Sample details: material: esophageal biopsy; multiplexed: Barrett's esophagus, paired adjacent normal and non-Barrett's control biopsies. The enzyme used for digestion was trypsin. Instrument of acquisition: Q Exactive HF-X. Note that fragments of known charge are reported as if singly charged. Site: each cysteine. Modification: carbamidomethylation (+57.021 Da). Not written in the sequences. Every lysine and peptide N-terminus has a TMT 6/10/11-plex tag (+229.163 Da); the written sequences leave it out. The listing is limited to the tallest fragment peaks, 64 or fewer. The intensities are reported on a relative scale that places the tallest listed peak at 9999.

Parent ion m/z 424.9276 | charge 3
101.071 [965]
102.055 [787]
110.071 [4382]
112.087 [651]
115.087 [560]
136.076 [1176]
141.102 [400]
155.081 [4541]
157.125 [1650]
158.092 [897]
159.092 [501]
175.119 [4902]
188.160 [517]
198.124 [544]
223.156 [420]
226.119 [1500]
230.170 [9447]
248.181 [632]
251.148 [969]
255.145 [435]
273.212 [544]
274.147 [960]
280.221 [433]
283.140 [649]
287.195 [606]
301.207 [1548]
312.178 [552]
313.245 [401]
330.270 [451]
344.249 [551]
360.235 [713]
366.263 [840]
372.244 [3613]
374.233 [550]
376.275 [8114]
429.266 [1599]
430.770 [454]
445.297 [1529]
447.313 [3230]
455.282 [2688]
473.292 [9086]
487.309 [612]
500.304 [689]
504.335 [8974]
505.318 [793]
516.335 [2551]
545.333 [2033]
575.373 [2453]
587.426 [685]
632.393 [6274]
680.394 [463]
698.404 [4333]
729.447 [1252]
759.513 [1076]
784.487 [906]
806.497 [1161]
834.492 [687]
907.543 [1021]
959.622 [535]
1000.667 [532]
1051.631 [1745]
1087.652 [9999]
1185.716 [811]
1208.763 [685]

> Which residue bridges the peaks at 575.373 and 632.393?
The residue mass of glycine (G) is 57.021, which matches the gap of 57.020.

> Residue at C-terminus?
Residue: lysine (K).

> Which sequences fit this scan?
AATAPGAGAK (confidence 99%)

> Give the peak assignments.
PG internal = 155.081; APG internal = 226.119; tag ion = 230.170; a1 = 273.212; PGAG internal = 283.140; b1 = 301.207; a2 = 344.249; b2 = 372.244; y1 = 376.275; a3 = 445.297; y2 = 447.313; b3-H2O = 455.282; b3 = 473.292; y3-NH3 = 487.309; y3 = 504.335; y4 = 575.373; y5 = 632.393; b6-H2O = 680.394; b6 = 698.404; y6 = 729.447

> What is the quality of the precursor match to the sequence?
The calculated m/z equals 424.9274; accordingly, the error equals +0.5 ppm.